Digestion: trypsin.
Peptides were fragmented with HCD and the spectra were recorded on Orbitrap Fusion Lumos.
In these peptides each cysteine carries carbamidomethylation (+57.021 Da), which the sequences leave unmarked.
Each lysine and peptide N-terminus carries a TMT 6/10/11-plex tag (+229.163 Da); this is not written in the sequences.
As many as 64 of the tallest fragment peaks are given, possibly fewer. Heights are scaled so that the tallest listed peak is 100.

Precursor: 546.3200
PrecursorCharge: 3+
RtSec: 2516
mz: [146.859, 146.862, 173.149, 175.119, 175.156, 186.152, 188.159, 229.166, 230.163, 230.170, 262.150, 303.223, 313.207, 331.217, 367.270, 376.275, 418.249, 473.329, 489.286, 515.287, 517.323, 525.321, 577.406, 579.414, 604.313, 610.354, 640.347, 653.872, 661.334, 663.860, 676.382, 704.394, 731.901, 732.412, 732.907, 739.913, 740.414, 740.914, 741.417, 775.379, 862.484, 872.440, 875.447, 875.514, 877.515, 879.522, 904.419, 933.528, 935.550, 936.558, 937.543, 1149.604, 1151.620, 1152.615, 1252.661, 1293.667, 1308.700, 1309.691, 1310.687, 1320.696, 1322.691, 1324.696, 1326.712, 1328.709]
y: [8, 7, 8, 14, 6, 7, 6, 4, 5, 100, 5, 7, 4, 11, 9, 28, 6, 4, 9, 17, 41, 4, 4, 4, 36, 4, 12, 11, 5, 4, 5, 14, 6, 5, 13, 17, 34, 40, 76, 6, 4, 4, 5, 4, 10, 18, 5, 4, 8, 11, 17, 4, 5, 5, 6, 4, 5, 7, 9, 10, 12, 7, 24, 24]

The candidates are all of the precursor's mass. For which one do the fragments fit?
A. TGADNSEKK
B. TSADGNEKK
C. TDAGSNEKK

B (TSADGNEKK). Matched b and y ions per candidate: 6 for A, 12 for B and 7 for C.

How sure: very high
Labelled peaks:
| m/z | ion |
|---|---|
| 230.170 | intact tag |
| 303.223 | a1 |
| 331.217 | b1 |
| 367.270 | y2²⁺ |
| 376.275 | y1 |
| 418.249 | b2 |
| 489.286 | b3 |
| 517.323 | y5²⁺ |
| 604.313 | b4 |
| 610.354 | y7²⁺ |
| 653.872 | y8²⁺ |
| 661.334 | b5 |
| 775.379 | b6 |
| 904.419 | b7 |